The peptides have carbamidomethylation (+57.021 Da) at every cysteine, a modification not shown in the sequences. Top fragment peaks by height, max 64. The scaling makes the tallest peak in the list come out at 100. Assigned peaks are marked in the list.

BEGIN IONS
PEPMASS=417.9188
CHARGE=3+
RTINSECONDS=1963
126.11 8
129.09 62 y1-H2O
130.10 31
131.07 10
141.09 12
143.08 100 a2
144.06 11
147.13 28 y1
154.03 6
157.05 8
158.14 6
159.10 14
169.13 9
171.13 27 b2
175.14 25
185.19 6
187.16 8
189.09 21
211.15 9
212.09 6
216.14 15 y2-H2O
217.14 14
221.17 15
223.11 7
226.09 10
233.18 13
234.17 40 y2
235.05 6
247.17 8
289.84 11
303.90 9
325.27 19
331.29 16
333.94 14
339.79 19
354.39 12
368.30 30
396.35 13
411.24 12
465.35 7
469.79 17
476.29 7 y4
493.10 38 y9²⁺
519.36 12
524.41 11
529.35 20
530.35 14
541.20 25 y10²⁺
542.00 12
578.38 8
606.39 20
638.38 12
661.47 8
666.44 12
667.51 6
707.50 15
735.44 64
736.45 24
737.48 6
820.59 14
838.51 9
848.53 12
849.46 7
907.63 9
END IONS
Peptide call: AVPARPALELSK (prob. 0.90)
Mods: none
Formula: C56H98N16O16
Monoisotopic mass: 1250.7347 Da
Backbone bonds with an ion: 5 of 11
Taxon: Mycolicibacterium smegmatis
Measured neutral mass: 1250.735 Da
Order not shown by the fragments: A1-V2, A4-L8, E9-L10

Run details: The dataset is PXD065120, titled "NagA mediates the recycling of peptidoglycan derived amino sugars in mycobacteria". The sample material stems from Mycolicibacterium smegmatis. Sample details: material: whole cells; medium: Middlebrook 7H9; time: mid-exponential phase (OD600 0.8); genotype: wild type. Enzymatic digestion was performed using trypsin. Instrument = Orbitrap Fusion. MS2 resolution: low (0.5 m/z tolerance).